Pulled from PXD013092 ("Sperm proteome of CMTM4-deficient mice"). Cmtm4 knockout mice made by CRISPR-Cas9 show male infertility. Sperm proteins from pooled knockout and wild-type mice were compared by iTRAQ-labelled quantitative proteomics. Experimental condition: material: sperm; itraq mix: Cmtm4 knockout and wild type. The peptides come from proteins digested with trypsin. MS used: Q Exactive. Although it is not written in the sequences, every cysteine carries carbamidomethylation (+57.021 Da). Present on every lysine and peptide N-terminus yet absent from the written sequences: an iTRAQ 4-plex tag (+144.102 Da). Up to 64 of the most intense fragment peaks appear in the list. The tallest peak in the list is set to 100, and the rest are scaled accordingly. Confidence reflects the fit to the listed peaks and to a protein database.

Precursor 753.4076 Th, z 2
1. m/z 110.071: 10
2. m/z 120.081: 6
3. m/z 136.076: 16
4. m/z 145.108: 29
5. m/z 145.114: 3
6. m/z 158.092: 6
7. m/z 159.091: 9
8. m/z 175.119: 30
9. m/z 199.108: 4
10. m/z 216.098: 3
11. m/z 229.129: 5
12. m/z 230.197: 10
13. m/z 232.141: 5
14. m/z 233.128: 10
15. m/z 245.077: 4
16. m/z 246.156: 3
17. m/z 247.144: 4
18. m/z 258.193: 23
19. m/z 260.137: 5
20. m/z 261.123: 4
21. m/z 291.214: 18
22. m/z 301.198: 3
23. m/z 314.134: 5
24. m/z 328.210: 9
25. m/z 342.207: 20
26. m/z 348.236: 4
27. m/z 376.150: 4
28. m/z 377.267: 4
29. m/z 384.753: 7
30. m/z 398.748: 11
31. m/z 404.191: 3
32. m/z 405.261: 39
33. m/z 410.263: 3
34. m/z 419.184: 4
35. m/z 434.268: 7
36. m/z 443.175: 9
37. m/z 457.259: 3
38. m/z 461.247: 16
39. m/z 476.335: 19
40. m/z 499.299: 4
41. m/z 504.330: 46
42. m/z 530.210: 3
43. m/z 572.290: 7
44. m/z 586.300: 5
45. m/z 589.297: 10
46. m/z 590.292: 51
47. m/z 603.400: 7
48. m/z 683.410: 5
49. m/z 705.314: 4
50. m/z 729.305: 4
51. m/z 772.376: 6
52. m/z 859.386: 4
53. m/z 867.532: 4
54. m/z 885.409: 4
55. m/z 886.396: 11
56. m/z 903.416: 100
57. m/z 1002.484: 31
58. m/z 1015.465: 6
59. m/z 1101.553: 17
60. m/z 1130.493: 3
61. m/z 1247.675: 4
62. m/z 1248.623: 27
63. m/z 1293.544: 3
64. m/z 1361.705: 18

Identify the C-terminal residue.
Arginine [R].

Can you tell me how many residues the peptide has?
Its length is 12 residues.

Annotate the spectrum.
175.12: y(1), 246.16: y(2), 461.25: y(4), 590.29: y(5), 705.31: y(6), 903.42: y(8), 1002.48: y(9), 1101.55: y(10), 1248.62: y(11), 258.19: b(1), 405.26: b(2), 504.33: b(3), 603.40: b(4), 158.09: y(1)-NH3, 229.13: y(2)-NH3, 885.41: y(8)-H2O, 886.40: y(8)-NH3, 230.20: a(1), 377.27: a(2), 476.34: a(3), 199.11: PT internal, 216.10: SQ internal, 245.08: DE internal, 247.14: FV internal, 314.13: PTD internal, 443.18: PTDE internal, 530.21: PTDES internal, 120.08: F immonium, 145.11: intact tag

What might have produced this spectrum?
{"LFVVPTDESQAR": 0.99}

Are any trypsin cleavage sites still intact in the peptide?
No, none.

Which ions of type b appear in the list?
b1, b2, b3 and b4.

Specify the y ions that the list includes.
y1, y2, y4, y5, y6, y8, y9, y10 and y11.